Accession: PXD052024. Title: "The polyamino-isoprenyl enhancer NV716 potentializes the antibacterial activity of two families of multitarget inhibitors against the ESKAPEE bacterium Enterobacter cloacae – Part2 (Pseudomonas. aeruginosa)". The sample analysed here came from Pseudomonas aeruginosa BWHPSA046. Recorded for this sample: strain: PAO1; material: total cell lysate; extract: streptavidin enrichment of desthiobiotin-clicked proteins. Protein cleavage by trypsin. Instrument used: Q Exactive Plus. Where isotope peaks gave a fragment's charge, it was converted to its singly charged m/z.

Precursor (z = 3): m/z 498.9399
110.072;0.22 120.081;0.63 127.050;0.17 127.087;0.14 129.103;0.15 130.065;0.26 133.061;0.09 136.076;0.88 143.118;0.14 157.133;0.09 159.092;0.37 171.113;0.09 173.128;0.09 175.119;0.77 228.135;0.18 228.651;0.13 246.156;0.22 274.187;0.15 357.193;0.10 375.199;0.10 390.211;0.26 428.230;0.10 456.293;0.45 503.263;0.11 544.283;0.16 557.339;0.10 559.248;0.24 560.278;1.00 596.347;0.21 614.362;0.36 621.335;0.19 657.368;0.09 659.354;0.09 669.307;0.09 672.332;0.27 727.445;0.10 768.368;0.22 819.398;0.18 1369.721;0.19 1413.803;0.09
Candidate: VAAHEIM(ox)IGTPAIR
Posterior probability: 0.99
Mods: oxidation on M7; Mass error: -3.0 ppm; Share of listed intensity explained: 31%; Measured neutral mass: 1493.798 Da; Order taken from the database: V1-A2, A3-I6, P11-I13
Ion assignments: 110.072 -> immonium H, 143.118 -> a2+, 171.113 -> b2+, 175.119 -> y1+, 228.651 -> y4++, 456.293 -> y4+, 557.339 -> y5+, 596.347 -> y6-H2O+, 614.362 -> y6+, 621.335 -> b6+, 727.445 -> y7+, 768.368 -> b7+